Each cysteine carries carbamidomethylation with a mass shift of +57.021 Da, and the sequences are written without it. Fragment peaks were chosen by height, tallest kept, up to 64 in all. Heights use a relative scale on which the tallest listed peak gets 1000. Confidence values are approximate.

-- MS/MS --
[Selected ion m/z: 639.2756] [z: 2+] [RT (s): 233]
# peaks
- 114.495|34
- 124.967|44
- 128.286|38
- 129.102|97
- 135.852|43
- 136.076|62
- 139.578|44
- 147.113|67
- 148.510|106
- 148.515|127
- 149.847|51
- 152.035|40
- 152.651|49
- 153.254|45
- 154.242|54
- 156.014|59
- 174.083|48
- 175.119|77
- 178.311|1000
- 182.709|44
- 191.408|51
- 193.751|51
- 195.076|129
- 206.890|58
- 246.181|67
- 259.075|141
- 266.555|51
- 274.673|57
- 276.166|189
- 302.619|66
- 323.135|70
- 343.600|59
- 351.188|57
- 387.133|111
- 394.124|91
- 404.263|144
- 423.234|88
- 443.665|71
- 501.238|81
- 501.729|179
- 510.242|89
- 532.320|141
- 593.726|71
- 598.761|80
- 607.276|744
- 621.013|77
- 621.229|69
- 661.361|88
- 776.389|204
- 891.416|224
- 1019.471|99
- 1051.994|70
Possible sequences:
- (-17.03)-QM(+15.99)QDDEQKTR, probability 99%
Mods: cyclisation to pyroglutamate on the N-terminus and oxidation on M2 | Theoretical neutral mass: 1276.5354 Da | Error: +1.0 ppm | Explained intensity: 46% | Bond coverage: 8 of 9 | Protein: Paralemmin-1 (PALM, O75781) | Protein's organism: Homo sapiens | Precursor neutral mass: 1276.537 Da | Order not fixed by the main ion series: Q1-M2
Peak assignments: 175.119 [y_1], 195.076 [b_2-CH4SO], 259.075 [b_2], 276.166 [y_2], 323.135 [b_3-CH4SO], 387.133 [b_3], 404.263 [y_3], 501.238 [y_8-H2O 2+], 501.729 [y_8-NH3 2+], 510.242 [y_8 2+], 532.320 [y_4], 607.276 [precursor-CH4SO 2+], 661.361 [y_5], 776.389 [y_6], 891.416 [y_7], 1019.471 [y_8]

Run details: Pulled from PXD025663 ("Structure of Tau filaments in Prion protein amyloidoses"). The biological source of the sample is Homo sapiens. Recorded for this sample: material: frontal cortex; clinical group: Alzheimer disease; extract: sarkosyl-insoluble Tau fraction. Digestion enzyme: trypsin. For these measurements the instrument was Orbitrap Fusion Lumos and fragmentation was done by HCD.